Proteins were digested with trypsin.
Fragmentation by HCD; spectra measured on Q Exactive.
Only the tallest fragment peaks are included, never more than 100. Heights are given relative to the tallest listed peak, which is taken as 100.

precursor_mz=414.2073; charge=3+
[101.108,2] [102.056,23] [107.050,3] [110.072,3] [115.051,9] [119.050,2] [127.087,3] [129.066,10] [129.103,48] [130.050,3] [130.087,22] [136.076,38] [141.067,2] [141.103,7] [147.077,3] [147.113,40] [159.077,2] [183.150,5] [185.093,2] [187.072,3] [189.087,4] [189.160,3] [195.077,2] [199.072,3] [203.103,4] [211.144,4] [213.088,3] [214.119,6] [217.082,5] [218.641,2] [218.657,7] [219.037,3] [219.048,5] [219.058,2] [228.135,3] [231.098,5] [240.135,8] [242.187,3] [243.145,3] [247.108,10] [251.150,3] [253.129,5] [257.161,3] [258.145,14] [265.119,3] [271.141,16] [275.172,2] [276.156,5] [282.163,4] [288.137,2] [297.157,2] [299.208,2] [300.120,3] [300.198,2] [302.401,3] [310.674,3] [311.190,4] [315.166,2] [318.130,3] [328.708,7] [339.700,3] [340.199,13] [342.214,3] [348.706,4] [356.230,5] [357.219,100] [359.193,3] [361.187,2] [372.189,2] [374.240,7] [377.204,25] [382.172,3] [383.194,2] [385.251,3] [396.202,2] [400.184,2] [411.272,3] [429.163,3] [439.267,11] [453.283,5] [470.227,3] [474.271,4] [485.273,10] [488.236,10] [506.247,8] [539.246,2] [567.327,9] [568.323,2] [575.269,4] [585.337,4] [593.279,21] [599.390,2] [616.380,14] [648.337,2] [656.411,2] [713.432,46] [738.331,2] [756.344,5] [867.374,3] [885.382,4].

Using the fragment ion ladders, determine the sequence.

The precursor is at m/z 414.2073, its charge is 3+, and its neutral mass is 1239.600 Da.

y ladder, read from the C-terminal end, beginning with water plus a proton (19.018):
y1 147.113: +128.095 = K
y2 276.156: +129.043 = E
y3 377.204: +101.048 = T
y4 506.247: +129.043 = E
y5 593.279: +87.032 = S
y6 756.344: +163.065 = Y
y7 885.382: +129.038 = E
Subtract the last y ion from the whole peptide (MH+): 355.23 = a gap, not read here

b series, read from the N-terminus, starting from a proton (1.007):
b ion 356.230: +355.223 = a gap, not read here
b ion 485.273: +129.043 = E
b ion 648.337: +163.064 = Y

These singly charged ions give only part of the sequence: [355.223]EYSETEK.

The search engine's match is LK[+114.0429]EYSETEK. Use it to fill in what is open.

355.223: LK[+114.0429], 355.222 by calculation
Its calculated mass is 1239.598 Da, and the precursor gives 1239.600.

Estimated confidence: confident, 99%
What each peak is: [(129.10, "y1-H2O"), (147.11, "y1"), (136.08, "immonium Y"), (377.20, "y3"), (102.06, "immonium E"), (130.09, "y1-NH3"), (593.28, "y5"), (258.15, "y2-H2O"), (485.27, "b3"), (488.24, "y4-H2O"), (506.25, "y4"), (756.34, "y6"), (276.16, "y2"), (356.23, "b2"), (885.38, "y7"), (575.27, "y5-H2O"), (867.37, "y7-H2O"), (318.13, "internal SET"), (359.19, "y3-H2O"), (300.12, "internal SET-H2O"), (288.14, "y5-H2O++"), (648.34, "b4"), (101.11, "immonium K"), (738.33, "y6-H2O"), (539.25, "b8-NH3++")]